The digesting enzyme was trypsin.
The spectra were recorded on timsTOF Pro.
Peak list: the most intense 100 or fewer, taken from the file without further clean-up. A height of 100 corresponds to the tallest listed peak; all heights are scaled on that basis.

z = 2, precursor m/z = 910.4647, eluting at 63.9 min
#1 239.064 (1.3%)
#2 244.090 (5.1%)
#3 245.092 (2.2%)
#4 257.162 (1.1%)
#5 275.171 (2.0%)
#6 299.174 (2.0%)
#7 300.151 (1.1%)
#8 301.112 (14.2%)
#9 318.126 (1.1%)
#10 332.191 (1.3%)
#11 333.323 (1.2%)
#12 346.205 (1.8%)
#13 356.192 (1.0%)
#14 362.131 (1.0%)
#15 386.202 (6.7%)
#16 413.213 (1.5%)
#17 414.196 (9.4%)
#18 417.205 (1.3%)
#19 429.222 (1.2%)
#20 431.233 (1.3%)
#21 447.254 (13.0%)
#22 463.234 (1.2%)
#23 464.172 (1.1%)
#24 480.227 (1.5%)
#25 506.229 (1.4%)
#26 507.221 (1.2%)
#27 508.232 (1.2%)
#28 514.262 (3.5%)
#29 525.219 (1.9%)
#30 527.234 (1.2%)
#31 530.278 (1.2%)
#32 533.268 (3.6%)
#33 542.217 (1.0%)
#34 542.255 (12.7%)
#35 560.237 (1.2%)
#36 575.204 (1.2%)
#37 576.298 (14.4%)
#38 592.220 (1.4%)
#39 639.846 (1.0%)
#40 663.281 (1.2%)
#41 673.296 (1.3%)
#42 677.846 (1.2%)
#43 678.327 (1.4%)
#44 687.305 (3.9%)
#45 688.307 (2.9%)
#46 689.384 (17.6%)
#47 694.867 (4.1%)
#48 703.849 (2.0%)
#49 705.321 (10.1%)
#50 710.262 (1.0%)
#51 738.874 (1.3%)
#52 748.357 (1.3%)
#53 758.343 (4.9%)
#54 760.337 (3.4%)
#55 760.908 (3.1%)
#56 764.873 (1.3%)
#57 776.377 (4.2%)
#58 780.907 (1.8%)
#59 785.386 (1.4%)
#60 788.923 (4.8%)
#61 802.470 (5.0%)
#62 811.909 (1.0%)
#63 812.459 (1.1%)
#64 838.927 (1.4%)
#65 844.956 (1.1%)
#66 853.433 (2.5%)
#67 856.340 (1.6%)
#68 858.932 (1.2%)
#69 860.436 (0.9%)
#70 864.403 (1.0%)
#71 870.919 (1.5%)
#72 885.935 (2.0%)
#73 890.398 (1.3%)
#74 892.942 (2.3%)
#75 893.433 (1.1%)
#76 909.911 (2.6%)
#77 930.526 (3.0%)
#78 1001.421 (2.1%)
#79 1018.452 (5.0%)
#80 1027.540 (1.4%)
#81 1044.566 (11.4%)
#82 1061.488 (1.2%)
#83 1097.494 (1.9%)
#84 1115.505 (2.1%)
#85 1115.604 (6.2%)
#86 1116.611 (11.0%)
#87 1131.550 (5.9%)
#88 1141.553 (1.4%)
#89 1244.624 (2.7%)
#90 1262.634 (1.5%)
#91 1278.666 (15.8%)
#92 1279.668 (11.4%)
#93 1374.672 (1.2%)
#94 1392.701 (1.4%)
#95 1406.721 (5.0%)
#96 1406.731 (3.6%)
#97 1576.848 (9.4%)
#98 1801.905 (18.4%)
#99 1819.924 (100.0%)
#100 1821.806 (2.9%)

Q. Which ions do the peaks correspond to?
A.
y(2): 275.171
y(3): 346.205
y(4): 447.254
y(5): 576.298
y(6): 689.384
y(7): 802.470
y(8): 930.526
y(9): 1044.566
y(10): 1115.604
y(11): 1278.666
y(11)(2+): 639.846
y(12): 1406.731
y(14): 1576.848
y(14)(2+): 788.923
y(15)(2+): 853.433
b(2): 244.090
b(3): 301.112
b(4): 414.196
b(5): 542.255
b(6): 705.321
b(8): 890.398
b(9): 1018.452
b(10): 1131.550
b(11): 1244.624
y(2)-H2O: 257.162
y(9)-NH3: 1027.540
y(12)-H2O(2+): 694.867
b(5)-NH3: 525.219
b(6)-H2O: 687.305
b(7)-H2O: 758.343
b(9)-NH3: 1001.421
a(4): 386.202
a(5): 514.262
precursor: 1819.924
int NQI: 356.192
b(2) 13C: 245.092
b(6)-H2O 13C: 688.307
y(11) 13C: 1279.668

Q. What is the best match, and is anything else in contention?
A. NEGLQYANQIIETAQK
ID confidence: 99%

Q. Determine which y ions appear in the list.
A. y2, y3, y4, y5, y6, y7, y8, y9, y10, y11, y12, y14 and y15.